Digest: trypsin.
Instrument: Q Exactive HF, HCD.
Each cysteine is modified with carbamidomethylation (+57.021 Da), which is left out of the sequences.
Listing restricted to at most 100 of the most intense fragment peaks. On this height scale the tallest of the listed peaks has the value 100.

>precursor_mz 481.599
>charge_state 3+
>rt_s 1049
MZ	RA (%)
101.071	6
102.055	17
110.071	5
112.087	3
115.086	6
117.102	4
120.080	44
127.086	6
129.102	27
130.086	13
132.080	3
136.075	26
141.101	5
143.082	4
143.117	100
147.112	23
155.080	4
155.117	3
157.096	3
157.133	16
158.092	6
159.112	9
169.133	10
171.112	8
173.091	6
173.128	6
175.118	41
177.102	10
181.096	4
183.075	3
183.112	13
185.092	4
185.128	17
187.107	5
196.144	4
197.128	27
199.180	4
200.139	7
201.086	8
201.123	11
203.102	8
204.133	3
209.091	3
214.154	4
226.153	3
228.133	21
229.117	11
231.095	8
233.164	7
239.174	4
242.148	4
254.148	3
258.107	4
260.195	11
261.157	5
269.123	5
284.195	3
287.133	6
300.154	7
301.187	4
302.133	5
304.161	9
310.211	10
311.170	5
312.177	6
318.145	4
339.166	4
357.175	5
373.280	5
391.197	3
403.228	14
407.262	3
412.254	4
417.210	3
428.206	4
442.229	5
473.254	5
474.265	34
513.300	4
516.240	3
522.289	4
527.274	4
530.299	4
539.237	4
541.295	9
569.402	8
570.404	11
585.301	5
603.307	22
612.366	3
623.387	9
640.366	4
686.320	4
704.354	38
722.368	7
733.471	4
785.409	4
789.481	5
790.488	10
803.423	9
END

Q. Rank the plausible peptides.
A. LAVEAGVVTEAVER, 0.99

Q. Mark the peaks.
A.
- 102.06: E immonium
- 112.09: R-17 immonium
- 157.13: a2
- 158.09: y1-17
- 175.12: y1
- 185.13: b2
- 228.13: AGV internal
- 258.11: EAG internal
- 284.20: b3
- 287.13: y2-17
- 300.15: AVE internal
- 302.13: TEA internal
- 304.16: y2
- 357.18: VEAG internal
- 403.23: y3
- 474.27: y4
- 513.30: a6
- 541.30: b6
- 585.30: y5-18
- 603.31: y5
- 612.37: a7
- 640.37: b7
- 704.35: y6
- 785.41: y7-18
- 803.42: y7

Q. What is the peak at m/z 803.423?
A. The identity of the m/z 803.423 peak is y7: the last 7 residues (VTEAVER), charge 1+.

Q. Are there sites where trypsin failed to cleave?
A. Missed sites: 0.

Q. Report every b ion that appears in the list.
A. b2, b3, b6 and b7.

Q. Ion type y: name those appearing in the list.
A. y1, y2, y3, y4, y5, y6 and y7.